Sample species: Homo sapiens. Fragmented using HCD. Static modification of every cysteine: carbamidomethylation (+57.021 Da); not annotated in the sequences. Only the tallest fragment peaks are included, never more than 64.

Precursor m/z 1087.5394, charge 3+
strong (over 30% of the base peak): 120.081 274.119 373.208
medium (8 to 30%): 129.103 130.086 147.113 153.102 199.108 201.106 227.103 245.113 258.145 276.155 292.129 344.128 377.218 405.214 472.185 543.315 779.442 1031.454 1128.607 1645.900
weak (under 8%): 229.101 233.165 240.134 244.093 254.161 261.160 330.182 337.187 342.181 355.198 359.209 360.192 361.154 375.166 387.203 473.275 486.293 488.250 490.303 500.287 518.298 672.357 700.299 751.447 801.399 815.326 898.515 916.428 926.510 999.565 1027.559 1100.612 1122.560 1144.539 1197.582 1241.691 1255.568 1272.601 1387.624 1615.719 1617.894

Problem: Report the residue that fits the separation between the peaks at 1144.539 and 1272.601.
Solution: Measured gap 128.062 versus residue mass 128.059: a match to glutamine (Q).

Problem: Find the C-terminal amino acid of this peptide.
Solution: K, that is, lysine.

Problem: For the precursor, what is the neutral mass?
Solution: Using (m/z − 1.00728) × 3, the mass is 3259.596 Da.

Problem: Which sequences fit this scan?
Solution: {"GSFLLTTFPRPVTVEPMDQLDDEEGLPEK": 0.99}

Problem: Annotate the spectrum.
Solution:
imm(F): 120.081
y1-18: 129.103
y1-17: 130.086
y1: 147.113
internal-EP-28: 199.108
internal-PM-28: 201.106
internal-EP: 227.103
internal-PM: 229.101
internal-FL-28: 233.165
internal-DQ: 244.093
internal-PR: 254.161
y2-18: 258.145
internal-FL: 261.160
b3-18: 274.119
y2: 276.155
b3: 292.129
internal-PMD: 344.128
y3-18: 355.198
y3: 373.208
a4: 377.218
b4-18: 387.203
b4: 405.214
internal-PMDQ: 472.185
y4: 486.293
a5: 490.303
b5-18: 500.287
b5: 518.298
y5: 543.315
y6: 672.357
internal-PMDQLD: 700.299
y7: 801.399
y8: 916.428
y9: 1031.454
y10: 1144.539
y21^2: 1197.582
y11-17: 1255.568
y11: 1272.601
y12: 1387.624
y14: 1615.719
a15: 1617.894
b15: 1645.900

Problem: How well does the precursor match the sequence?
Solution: Theoretical m/z 1087.5392; mass error +0.2 ppm.